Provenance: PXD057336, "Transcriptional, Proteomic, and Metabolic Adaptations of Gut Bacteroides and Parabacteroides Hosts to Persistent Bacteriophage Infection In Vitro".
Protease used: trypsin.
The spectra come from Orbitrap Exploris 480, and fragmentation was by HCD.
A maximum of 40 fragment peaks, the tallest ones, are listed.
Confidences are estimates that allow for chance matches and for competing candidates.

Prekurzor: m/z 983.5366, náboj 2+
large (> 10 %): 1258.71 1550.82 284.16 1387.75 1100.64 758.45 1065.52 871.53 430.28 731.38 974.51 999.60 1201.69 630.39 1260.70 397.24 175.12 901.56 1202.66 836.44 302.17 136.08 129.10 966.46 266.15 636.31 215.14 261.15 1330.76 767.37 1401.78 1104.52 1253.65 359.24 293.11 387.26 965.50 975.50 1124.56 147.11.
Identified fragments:
- y1 +R, 175.12
- y3 +AI, 359.24
- y4 +A, 430.28
- y6 +TV, 630.39
- y7 +Q, 758.45
- y8 +L, 871.53
- y9 +Q, 999.60
- y10 +T, 1100.64
- y11 +T, 1201.69
- y12 +G, 1258.71
- y13 +E, 1387.75
- y14 +Y, 1550.82
- b2 +IT, 215.14
- b3 +S, 302.17
- b3-H2O, 284.16
- b4-H2O, 397.24
- parent-NH3 2+, 974.51
- YE internal, 293.11
- imm. Y, 136.08
Top hit: ITSIYEGTTQLQTVAAIR at M+1 (0.90)
PTMs: none
Theoretical neutral mass: 1964.0579 Da
Matched intensity: 63%
Bonds covered: 14 of 17